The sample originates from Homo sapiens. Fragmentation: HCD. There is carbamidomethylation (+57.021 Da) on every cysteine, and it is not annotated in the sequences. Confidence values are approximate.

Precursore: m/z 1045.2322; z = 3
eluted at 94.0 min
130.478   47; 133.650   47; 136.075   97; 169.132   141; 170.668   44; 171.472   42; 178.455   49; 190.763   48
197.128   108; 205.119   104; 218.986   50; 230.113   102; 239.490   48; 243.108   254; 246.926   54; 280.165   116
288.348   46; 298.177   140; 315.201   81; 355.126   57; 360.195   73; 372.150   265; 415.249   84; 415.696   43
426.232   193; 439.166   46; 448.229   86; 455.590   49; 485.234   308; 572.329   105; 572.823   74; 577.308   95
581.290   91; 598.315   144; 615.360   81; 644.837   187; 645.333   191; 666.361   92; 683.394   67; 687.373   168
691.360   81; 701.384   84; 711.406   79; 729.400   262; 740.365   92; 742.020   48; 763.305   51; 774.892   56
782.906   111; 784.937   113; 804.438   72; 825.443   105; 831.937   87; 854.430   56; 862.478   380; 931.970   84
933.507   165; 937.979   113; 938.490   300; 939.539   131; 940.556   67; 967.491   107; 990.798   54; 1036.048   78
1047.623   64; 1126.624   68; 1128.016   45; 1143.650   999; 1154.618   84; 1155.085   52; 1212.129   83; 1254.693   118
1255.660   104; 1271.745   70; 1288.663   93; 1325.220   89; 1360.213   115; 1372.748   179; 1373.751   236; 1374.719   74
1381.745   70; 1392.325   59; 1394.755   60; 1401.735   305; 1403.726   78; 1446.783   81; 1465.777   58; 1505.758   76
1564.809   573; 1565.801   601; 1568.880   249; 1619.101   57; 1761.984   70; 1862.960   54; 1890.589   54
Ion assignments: [(205.119, "y2"), (415.249, "y4"), (666.361, "y6"), (862.478, "y8"), (933.507, "y9"), (1143.650, "y11"), (572.329, "y11 2+"), (1372.748, "y13"), (1568.880, "y15"), (784.937, "y15 2+"), (1154.618, "y21 2+"), (243.108, "b2"), (372.150, "b3"), (485.234, "b4"), (598.315, "b5"), (711.406, "b6"), (825.443, "b7"), (1288.663, "b11"), (644.837, "b11 2+"), (1401.735, "b12"), (701.384, "b12 2+"), (1564.809, "b13"), (782.906, "b13 2+"), (1126.624, "y11-NH3"), (1254.693, "y12-NH3"), (355.126, "b3-NH3"), (581.290, "b5-NH3"), (1373.751, "a12"), (169.132, "internal PV-CO"), (197.128, "internal PV"), (230.113, "internal TQ"), (280.165, "internal PVT-H2O"), (298.177, "internal PVT"), (426.232, "internal LNPT"), (448.229, "internal PVHN"), (577.308, "internal PTHQI"), (615.360, "internal PLAPVH"), (136.075, "imm(Y)"), (645.333, "b11 2+ 13C"), (1565.801, "b13 13C")]
Candidates:
1. NQELLLNPTHQIYPVTQPLAPVHNPISV picked at isotope +1: 0.90
Share of listed intensity explained: 64%
Bond coverage: 16 of 27
Protein's organism: Homo sapiens